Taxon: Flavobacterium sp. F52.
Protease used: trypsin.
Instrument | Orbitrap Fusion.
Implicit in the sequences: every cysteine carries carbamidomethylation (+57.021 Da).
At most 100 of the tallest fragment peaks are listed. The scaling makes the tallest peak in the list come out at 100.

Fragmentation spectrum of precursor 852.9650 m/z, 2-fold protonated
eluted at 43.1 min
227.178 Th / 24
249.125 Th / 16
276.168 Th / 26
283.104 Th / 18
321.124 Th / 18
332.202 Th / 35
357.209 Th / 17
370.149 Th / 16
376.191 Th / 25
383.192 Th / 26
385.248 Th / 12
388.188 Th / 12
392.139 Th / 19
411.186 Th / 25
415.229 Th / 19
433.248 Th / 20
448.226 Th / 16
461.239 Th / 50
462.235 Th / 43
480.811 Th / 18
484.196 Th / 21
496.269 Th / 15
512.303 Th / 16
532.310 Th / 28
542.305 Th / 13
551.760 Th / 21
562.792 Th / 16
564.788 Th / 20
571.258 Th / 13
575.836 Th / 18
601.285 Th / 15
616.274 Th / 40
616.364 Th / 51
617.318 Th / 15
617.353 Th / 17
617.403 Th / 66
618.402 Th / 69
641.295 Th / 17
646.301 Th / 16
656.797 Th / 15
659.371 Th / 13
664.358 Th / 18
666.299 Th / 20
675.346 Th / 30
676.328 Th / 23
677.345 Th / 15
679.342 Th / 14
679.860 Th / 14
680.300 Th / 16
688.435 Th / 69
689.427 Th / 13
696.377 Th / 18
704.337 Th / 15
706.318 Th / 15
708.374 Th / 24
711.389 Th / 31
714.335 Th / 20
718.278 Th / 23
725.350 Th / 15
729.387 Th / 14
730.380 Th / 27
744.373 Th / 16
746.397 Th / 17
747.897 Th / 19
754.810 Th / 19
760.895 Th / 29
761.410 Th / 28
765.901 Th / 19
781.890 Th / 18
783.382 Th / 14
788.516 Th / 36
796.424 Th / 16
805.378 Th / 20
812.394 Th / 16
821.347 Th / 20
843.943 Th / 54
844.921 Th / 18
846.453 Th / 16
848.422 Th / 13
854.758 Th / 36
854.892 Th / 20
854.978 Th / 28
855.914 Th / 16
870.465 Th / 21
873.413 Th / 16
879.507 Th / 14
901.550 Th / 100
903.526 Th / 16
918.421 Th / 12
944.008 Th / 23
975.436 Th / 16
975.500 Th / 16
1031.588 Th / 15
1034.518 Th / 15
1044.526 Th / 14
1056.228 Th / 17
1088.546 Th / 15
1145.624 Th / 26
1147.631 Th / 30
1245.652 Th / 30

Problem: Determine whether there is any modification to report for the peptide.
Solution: The answer is no.

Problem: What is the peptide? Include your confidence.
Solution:
- AIFEVDENVAPFILK, 0.99

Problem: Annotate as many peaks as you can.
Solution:
617.403 → y5
688.435 → y6
901.550 → y8
1145.624 → y10
760.895 → y13^2+
332.202 → b3
461.239 → b4
675.346 → b6
918.421 → b8
1088.546 → b10
542.305 → b5-18
433.248 → a4
843.943 → precursor-18^2+

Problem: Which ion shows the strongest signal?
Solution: The ion y8 gives the peak at m/z 901.550; it corresponds to the last 8 residues (NVAPFILK), charge 1+.

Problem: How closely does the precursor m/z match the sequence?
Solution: m/z (calc) = 852.9640; error = +1.2 ppm.

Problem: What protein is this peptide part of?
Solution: Chaperone protein ClpB (clpB, A0A444VZT9, Flavobacterium anhuiense), residues 37 to 51 (other genes whose proteins hold it: 1).